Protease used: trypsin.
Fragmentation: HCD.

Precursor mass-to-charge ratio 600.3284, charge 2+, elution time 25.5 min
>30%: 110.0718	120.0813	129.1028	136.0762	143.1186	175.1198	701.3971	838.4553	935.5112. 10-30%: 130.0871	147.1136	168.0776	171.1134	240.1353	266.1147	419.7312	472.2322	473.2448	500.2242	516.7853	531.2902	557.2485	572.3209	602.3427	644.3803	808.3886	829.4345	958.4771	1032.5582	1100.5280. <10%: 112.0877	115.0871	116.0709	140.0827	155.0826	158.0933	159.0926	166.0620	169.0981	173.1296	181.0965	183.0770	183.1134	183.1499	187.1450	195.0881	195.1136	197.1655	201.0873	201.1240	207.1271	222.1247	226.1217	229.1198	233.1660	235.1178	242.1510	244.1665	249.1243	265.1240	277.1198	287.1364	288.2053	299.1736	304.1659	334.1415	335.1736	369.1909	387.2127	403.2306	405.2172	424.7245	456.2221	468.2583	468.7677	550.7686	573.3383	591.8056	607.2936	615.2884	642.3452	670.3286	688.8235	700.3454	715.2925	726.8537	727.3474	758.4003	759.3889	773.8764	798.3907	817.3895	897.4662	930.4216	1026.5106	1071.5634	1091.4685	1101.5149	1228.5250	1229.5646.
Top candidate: KIEAWVPGSGR
Reliability: fairly high, 90%
Mods: none | Formula: C54H86N16O15 | Matched intensity: 14% | Bonds covered: 7 of 10 | Order not shown by the fragments: P7-G10
Identified fragments: 175.1198 [y1], 473.2448 [y5], 958.4771 [y9], 572.3209 [y6], 829.4345 [y8], 758.4003 [y7], 158.0933 [y1-NH3], 1071.5634 [y10], 112.0877 [immonium R-NH3], 456.2221 [y5-NH3], 159.0926 [immonium W]